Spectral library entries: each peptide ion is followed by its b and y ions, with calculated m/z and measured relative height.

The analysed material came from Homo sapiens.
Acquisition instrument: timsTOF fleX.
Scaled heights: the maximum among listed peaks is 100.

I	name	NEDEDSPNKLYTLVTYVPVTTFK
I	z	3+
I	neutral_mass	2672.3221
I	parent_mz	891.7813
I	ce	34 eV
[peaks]
m/z 395.23 (I 38) = y3
m/z 396.24 (I 29) = y7²⁺
m/z 488.16 (I 26) = b4
m/z 496.28 (I 32) = y4
m/z 528.29 (I 69) = y9²⁺
m/z 577.83 (I 34) = y10²⁺
m/z 634.37 (I 34) = y11²⁺
m/z 653.28 (I 33) = b11²⁺
m/z 684.89 (I 40) = y12²⁺
m/z 690.22 (I 21) = b6
m/z 692.40 (I 55) = y6
m/z 703.81 (I 60) = b12²⁺
m/z 760.35 (I 40) = b13²⁺
m/z 766.42 (I 24) = y13²⁺
m/z 791.47 (I 61) = y7
m/z 809.88 (I 77) = b14²⁺
m/z 860.41 (I 100) = b15²⁺
m/z 887.01 (I 25) = y15²⁺
m/z 941.94 (I 41) = b16²⁺
m/z 954.53 (I 72) = y8
m/z 991.47 (I 27) = b17²⁺
m/z 1029.41 (I 29) = b9
m/z 1055.58 (I 68) = y9
m/z 1089.53 (I 38) = b19²⁺
m/z 1142.50 (I 11) = b10
m/z 1154.65 (I 5) = y10
m/z 1215.63 (I 41) = y21²⁺
m/z 1267.73 (I 43) = y11
m/z 1305.56 (I 22) = b11
m/z 1519.69 (I 16) = b13

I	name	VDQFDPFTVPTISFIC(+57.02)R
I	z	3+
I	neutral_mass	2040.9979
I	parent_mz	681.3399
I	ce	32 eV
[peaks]
m/z 343.16 (I 22) = b3
m/z 448.23 (I 46) = y3
m/z 497.26 (I 61) = y8²⁺
m/z 595.30 (I 58) = y4
m/z 605.26 (I 70) = b5
m/z 682.33 (I 10) = y5
m/z 795.42 (I 96) = y6
m/z 896.47 (I 57) = y7
m/z 950.43 (I 100) = b8
m/z 993.52 (I 44) = y8
m/z 1049.49 (I 30) = b9
m/z 1092.59 (I 49) = y9

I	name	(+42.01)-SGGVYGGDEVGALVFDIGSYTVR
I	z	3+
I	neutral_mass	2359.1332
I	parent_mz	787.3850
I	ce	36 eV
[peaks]
m/z 244.09 (I 30) = b3
m/z 343.16 (I 53) = b4
m/z 375.24 (I 32) = y3
m/z 506.22 (I 47) = b5
m/z 578.80 (I 72) = y10²⁺
m/z 625.33 (I 27) = y5
m/z 682.35 (I 100) = y6
m/z 795.44 (I 46) = y7
m/z 910.46 (I 16) = y8
m/z 927.97 (I 49) = y18²⁺
m/z 1009.50 (I 35) = y19²⁺
m/z 1057.53 (I 59) = y9
m/z 1156.60 (I 39) = y10

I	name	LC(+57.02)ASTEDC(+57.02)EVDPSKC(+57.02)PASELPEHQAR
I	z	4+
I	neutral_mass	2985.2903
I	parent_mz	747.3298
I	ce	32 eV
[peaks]
m/z 274.12 (I 49) = b2
m/z 345.16 (I 74) = b3
m/z 369.19 (I 90) = y6²⁺
m/z 432.19 (I 38) = b4
m/z 533.24 (I 52) = b5
m/z 533.77 (I 78) = y9²⁺
m/z 569.29 (I 96) = y10²⁺
m/z 617.81 (I 28) = y11²⁺
m/z 640.32 (I 8) = y5
m/z 662.28 (I 34) = b6
m/z 737.37 (I 36) = y6
m/z 777.31 (I 37) = b7
m/z 853.92 (I 100) = y15²⁺
m/z 911.43 (I 31) = y16²⁺
m/z 960.89 (I 68) = b17²⁺
m/z 960.97 (I 56) = y17²⁺
m/z 1004.41 (I 59) = b18²⁺
m/z 1066.38 (I 43) = b9
m/z 1068.93 (I 51) = b19²⁺
m/z 1280.48 (I 28) = b11

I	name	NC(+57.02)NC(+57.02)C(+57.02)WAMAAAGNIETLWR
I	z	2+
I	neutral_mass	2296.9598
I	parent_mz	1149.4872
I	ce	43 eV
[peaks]
m/z 361.20 (I 70) = y2
m/z 474.28 (I 56) = y3
m/z 575.33 (I 30) = y4
m/z 704.37 (I 56) = y5
m/z 895.26 (I 100) = b6
m/z 931.50 (I 39) = y7
m/z 988.52 (I 87) = y8
m/z 1059.56 (I 72) = y9
m/z 1097.34 (I 45) = b8
m/z 1130.60 (I 55) = y10
m/z 1168.38 (I 55) = b9
m/z 1201.63 (I 66) = y11
m/z 1239.42 (I 26) = b10
m/z 1310.45 (I 38) = b11
m/z 1332.67 (I 28) = y12

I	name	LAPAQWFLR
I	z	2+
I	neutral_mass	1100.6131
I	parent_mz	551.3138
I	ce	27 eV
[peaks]
m/z 353.22 (I 57) = b4
m/z 435.27 (I 75) = y3
m/z 621.35 (I 33) = y4
m/z 749.41 (I 10) = y5
m/z 820.45 (I 100) = y6
m/z 917.50 (I 59) = y7
m/z 927.51 (I 24) = b8
m/z 988.54 (I 25) = y8